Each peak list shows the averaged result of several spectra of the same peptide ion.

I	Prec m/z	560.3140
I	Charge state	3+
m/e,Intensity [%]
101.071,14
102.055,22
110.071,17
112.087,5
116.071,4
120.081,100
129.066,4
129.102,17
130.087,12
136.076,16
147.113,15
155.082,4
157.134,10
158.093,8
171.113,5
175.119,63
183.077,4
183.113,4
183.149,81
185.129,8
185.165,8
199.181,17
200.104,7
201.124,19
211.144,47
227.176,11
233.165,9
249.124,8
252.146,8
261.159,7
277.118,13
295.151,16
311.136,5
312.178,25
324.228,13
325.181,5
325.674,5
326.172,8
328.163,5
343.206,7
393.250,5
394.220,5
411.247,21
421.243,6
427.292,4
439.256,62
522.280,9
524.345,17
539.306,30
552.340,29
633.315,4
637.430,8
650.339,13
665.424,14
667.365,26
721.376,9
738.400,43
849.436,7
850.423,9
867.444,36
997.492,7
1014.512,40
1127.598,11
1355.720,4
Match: PLLDLLFEAQQVHR
Confidence: 99%
Modified residues: none
Cleavages seen: 12 of 13
Protein: Biotin synthase (bioB, P12996)
Location: 19-32
Organism: Escherichia coli
Peak identities: 101.071 immonium Q; 102.055 immonium E; 110.071 immonium H; 112.087 immonium R-NH3; 120.081 immonium F; 158.093 y1-NH3; 175.119 y1; 183.149 a2; 199.181 int LL-CO; 200.104 int AQ; 211.144 b2; 227.176 int LL; 233.165 int LF-CO; 249.124 int FE-CO; 261.159 int LF; 277.118 int FE; 295.151 y2-NH3; 312.178 y2; 324.228 b3; 325.674 y5-NH3^2+; 328.163 int AQQ; 394.220 y3-NH3; 411.247 y3; 421.243 b4-H2O; 439.256 b4; 522.280 y4-NH3; 524.345 a5; 539.306 y4; 552.340 b5; 637.430 a6; 650.339 y5-NH3; 665.424 b6; 667.365 y5; 721.376 y6-NH3; 738.400 y6; 849.436 y7-H2O; 850.423 y7-NH3; 867.444 y7; 997.492 y8-NH3; 1014.512 y8; 1127.598 y9; 1355.720 y11

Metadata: Species of origin: Escherichia coli. Fragmentation used: HCD.